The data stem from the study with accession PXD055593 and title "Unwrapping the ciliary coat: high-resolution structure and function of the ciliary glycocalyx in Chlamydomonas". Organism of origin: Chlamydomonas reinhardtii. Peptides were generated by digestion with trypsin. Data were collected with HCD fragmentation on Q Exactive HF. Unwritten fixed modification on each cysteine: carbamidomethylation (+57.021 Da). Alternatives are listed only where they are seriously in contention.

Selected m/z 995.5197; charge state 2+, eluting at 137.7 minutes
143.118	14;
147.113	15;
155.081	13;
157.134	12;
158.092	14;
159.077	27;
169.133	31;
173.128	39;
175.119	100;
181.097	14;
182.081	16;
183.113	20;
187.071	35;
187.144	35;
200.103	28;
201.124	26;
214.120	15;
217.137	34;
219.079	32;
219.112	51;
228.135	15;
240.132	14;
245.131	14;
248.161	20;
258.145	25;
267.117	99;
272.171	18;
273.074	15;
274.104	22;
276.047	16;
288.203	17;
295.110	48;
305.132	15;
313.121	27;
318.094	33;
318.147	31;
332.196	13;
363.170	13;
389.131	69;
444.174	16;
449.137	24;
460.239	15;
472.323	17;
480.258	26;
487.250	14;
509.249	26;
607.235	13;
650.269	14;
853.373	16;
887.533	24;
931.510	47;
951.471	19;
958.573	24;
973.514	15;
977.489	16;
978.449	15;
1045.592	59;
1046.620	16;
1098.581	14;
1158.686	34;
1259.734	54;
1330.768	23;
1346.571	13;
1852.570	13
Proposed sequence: SLGESDAATLSATSNLALLR - fairly high
Modified residues: none; Molecular formula: C83H144N24O32; Mass error: -6.5 ppm; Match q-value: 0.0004
Peaks accounted for: y1 = 175.119; y2 = 288.203; y4 = 472.323; y8 = 887.533; y9 = 958.573; y10 = 1045.592; y11 = 1158.686; y12 = 1259.734; y13 = 1330.768; b2 = 201.124; b3 = 258.145; y1-NH3 = 158.092; b2-H2O = 183.113; b3-H2O = 240.132; a2 = 173.128; int(GES) = 274.104; int(GESD) = 389.131